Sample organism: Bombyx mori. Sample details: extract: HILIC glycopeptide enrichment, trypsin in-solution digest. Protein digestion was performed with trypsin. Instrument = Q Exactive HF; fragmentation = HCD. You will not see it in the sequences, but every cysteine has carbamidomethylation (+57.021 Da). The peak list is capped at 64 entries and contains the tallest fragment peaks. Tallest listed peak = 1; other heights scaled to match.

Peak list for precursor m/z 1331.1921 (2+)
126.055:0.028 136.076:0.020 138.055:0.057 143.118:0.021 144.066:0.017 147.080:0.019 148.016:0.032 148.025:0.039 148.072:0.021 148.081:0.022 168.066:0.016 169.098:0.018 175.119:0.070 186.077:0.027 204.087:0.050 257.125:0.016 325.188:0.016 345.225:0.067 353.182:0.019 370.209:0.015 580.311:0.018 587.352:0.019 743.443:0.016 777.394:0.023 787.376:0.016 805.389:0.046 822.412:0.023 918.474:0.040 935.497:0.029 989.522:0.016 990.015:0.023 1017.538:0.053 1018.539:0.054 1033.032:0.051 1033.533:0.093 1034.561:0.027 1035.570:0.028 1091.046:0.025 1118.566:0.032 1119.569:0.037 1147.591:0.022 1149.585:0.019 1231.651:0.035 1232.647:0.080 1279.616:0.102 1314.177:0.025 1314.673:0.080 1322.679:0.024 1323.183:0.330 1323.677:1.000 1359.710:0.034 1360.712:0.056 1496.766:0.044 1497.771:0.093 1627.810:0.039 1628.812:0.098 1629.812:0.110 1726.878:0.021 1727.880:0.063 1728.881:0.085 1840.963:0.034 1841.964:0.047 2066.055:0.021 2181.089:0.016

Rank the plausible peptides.
QAGLIDSHLVMHQLTCNGVLEGIR (99%)

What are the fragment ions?
y1 = 175.119 | y3 = 345.225 | y5 = 587.352 | y7 = 743.443 | y10 = 1118.566 | y11 = 1231.651 | y12 = 1359.710 | y13 = 1496.766 | y14 = 1627.810 | y15 = 1726.878 | b3 = 257.125 | b4 = 370.209 | b8 = 822.412 | b9 = 935.497 | b10 = 1034.561 | b4-NH3 = 353.182 | b6-H2O = 580.311 | b8-NH3 = 805.389 | b9-NH3 = 918.474 | b10-NH3 = 1017.538 | b11-H2O = 1147.591 | p-NH3++ = 1322.679 | b10-NH3 M+1 = 1018.539 | b10 M+1 = 1035.570 | y10 M+1 = 1119.569 | y12 M+1 = 1360.712

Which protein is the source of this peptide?
Myosin heavy chain, muscle (A0A8R2LWZ0), residues 687 to 710; it is shared, with other genes numbering 27.

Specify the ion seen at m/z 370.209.
At m/z 370.209: b4, corresponding to the first 4 residues (QAGL), charge 1+.